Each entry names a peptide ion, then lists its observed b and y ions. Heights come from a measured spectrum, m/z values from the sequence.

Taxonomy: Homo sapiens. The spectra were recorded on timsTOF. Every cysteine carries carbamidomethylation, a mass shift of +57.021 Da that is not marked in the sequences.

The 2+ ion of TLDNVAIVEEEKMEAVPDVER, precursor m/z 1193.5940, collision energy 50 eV
543.277 <1.000> [b5]
1213.595 <0.939> [b11]
403.230 <0.857> [y3]
727.398 <0.806> [b7]
826.467 <0.806> [b8]
955.509 <0.775> [b9]
615.310 <0.643> [y5]
714.378 <0.612> [y6]
785.415 <0.592> [y7]
1045.498 <0.255> [y9]

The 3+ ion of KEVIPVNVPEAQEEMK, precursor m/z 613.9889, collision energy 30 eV
481.218 <1.000> [y8^2+]
258.145 <0.623> [b2]
780.461 <0.548> [b7]
488.795 <0.534> [b9^2+]
735.334 <0.534> [y6]
536.238 <0.486> [y4]
864.377 <0.486> [y7]
666.419 <0.363> [b6]
567.350 <0.336> [b5]
879.530 <0.240> [b8]
961.430 <0.199> [y8]

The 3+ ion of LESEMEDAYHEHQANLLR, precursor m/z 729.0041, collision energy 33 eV
971.939 <1.000> [y16^2+]
1036.461 <0.803> [y17^2+]
928.423 <0.595> [y15^2+]
798.382 <0.578> [y13^2+]
676.347 <0.532> [y11^2+]
863.902 <0.511> [y14^2+]
490.767 <0.440> [y8^2+]
288.203 <0.433> [y2]
426.246 <0.391> [y7^2+]
243.134 <0.377> [b2]
714.426 <0.366> [y6]
559.297 <0.356> [y9^2+]
640.828 <0.338> [y10^2+]
586.367 <0.299> [y5]
459.209 <0.282> [b4]
258.169 <0.275> [y4^2+]
800.323 <0.264> [b13^2+]
733.860 <0.243> [y12^2+]
980.527 <0.243> [y8]
851.485 <0.222> [y7]
834.319 <0.218> [b7]
590.249 <0.187> [b5]
330.166 <0.183> [b3]
719.292 <0.158> [b6]
1117.586 <0.155> [y9]

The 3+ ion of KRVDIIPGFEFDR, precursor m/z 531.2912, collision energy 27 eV
867.400 <1.000> [y7]
612.383 <0.841> [b5]
578.330 <0.636> [b10^2+]
434.203 <0.587> [y7^2+]
363.237 <0.523> [b6^2+]
725.467 <0.523> [b6]
306.695 <0.511> [b5^2+]
437.214 <0.439> [y3]
513.808 <0.303> [b9^2+]
566.257 <0.273> [y4]
770.347 <0.239> [y6]
499.299 <0.227> [b4]
980.484 <0.201> [y8]
713.325 <0.174> [y5]

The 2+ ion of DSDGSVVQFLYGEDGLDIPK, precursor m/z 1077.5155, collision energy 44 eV
1512.649 <1.000> [b14]
1593.816 <0.853> [y14]
1211.558 <0.846> [b11]
244.166 <0.787> [y2]
375.115 <0.640> [b4]
935.411 <0.618> [b9]
1048.495 <0.581> [b10]
788.342 <0.522> [b8]
1268.579 <0.522> [b12]
561.215 <0.493> [b6]
1494.747 <0.485> [y13]
462.147 <0.463> [b5]
757.409 <0.412> [y7]
472.277 <0.390> [y4]
1106.536 <0.390> [y10]
1219.620 <0.353> [y11]
585.361 <0.323> [y5]
1366.689 <0.323> [y12]
642.382 <0.309> [y6]
886.452 <0.265> [y8]
943.473 <0.250> [y9]
660.284 <0.235> [b7]

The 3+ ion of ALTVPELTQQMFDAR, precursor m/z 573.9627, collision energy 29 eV
668.322 <1.000> [y11^2+]
996.457 <0.397> [y8]
508.251 <0.384> [y4]
639.292 <0.360> [y5]
286.176 <0.347> [b3]
385.245 <0.269> [b4]
361.183 <0.264> [y3]
1109.541 <0.248> [y9]
767.350 <0.240> [y6]
895.409 <0.207> [y7]
1081.589 <0.207> [b10]
611.340 <0.190> [b6]